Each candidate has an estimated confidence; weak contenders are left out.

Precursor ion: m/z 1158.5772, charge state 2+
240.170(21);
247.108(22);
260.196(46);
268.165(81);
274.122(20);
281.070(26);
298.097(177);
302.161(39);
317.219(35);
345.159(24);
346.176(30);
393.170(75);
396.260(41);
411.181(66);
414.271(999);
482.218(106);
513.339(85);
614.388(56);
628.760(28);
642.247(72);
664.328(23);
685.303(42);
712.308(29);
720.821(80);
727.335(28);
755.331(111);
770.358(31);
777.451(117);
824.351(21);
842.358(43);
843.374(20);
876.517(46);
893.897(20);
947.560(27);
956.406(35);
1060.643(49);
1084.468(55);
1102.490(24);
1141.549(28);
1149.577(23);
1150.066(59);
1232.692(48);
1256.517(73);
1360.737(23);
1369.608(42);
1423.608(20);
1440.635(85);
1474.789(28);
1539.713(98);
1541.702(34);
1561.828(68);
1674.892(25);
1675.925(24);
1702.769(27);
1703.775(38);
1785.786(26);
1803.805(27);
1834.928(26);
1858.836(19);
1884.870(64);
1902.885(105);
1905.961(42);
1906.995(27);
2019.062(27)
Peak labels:
y2: 260.196
y3: 317.219
y4: 414.271
y5: 513.339
y6: 614.388
y7: 777.451
y8: 876.517
y9: 947.560
y10: 1060.643
y12: 1232.692
y13: 1360.737
y14: 1474.789
y15: 1561.828
y16: 1674.892
y17: 1834.928
y18: 1905.961
y19: 2019.062
b2: 298.097
b3: 411.181
b4: 482.218
b5: 642.247
b6: 755.331
b7: 842.358
b8: 956.406
b9: 1084.468
b11: 1256.517
b11 2+: 628.760
b12: 1369.608
b12 2+: 685.303
b13: 1440.635
b13 2+: 720.821
b14: 1539.713
b14 2+: 770.358
b15: 1702.769
b16: 1803.805
b17: 1902.885
y4-H2O: 396.260
b3-H2O: 393.170
b7-H2O: 824.351
b13-NH3: 1423.608
b13-NH3 2+: 712.308
b15-NH3 2+: 843.374
b16-H2O: 1785.786
b16-NH3 2+: 893.897
b17-H2O: 1884.870
a6: 727.335
precursor-H2O 2+: 1149.577
precursor-NH3 2+: 1150.066
int PGL: 268.165
int C(+57.02)L: 274.122
int C(+57.02)LA: 345.159
b15 isotope: 1703.775
Potential peptides: {"HC(+57.02)LAC(+57.02)LSNQGDLAVYTVPGLK": "confident, 99%"}
Modifications: carbamidomethylation on C2 and carbamidomethylation on C5; Elemental formula: C100H162N28O31S2; Theoretical neutral mass: 2315.1402 Da; Precursor error: -0.2 ppm; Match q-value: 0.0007; From protein: Lethal giant larvae homologue 2 domain-containing protein (NEMVEDRAFT_v1g85009, A7RKR7); Precursor neutral mass: 2315.140 Da; Order not shown by the fragments: H1-C2, G10-D11, L20-K21

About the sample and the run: The sample was prepared from Nematostella vectensis. Proteins were subjected to digestion with trypsin. Acquisition details: instrument Q Exactive, fragmentation HCD.